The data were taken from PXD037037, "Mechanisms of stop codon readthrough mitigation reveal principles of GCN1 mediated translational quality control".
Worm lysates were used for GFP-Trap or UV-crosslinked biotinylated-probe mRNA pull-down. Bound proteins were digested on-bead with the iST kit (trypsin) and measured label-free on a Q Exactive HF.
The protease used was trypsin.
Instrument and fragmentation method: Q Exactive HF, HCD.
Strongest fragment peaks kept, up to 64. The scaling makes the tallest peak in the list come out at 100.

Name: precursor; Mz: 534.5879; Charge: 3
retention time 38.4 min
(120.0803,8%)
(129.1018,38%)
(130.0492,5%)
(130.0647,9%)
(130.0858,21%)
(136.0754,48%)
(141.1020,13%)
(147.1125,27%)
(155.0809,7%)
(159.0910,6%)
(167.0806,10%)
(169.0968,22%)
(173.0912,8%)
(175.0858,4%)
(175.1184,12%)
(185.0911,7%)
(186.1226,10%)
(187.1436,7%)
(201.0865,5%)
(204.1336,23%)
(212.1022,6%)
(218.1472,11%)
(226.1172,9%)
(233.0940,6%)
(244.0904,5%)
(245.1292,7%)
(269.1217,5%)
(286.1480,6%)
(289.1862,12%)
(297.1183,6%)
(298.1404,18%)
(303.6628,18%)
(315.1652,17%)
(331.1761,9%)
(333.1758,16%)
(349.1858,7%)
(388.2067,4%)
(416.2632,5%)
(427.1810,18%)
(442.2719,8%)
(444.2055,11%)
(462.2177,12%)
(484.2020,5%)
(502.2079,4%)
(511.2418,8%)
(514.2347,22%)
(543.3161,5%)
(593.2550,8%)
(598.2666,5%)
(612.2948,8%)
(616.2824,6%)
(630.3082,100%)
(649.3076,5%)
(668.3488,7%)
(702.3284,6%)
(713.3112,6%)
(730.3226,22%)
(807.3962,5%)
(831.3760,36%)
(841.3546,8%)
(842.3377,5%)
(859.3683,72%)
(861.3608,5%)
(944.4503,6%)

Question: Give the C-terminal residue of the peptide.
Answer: Lysine, written K.

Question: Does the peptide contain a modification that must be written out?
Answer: Nope.

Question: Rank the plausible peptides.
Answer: ERWGSNELPAEEGK
Est. probability: 99%

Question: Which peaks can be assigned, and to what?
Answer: {"129.1018": "y1-H2O", "130.0858": "y1-NH3", "141.1020": "int PA-CO", "147.1125": "y1", "159.0910": "imm. W", "169.0968": "int PA", "173.0912": "int AE-CO", "186.1226": "y2-H2O", "201.0865": "int AE", "204.1336": "y2", "244.0904": "int NE", "269.1217": "b2-NH3", "286.1480": "b2", "298.1404": "int PAE", "315.1652": "y3-H2O", "333.1758": "y3", "427.1810": "int PAEE", "444.2055": "y4-H2O", "462.2177": "y4", "484.2020": "int PAEEG", "511.2418": "b4-H2O", "598.2666": "b5-H2O", "612.2948": "y6-H2O", "616.2824": "b5", "630.3082": "y6", "702.3284": "a6", "730.3226": "b6", "831.3760": "a7", "841.3546": "b7-H2O", "842.3377": "b7-NH3", "859.3683": "b7"}

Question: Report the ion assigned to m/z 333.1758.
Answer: Ion: y3. m/z: 333.1758. Corresponds to the last 3 residues (EGK), charge 1+.

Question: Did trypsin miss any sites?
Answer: Number missed: 1, directly after R2.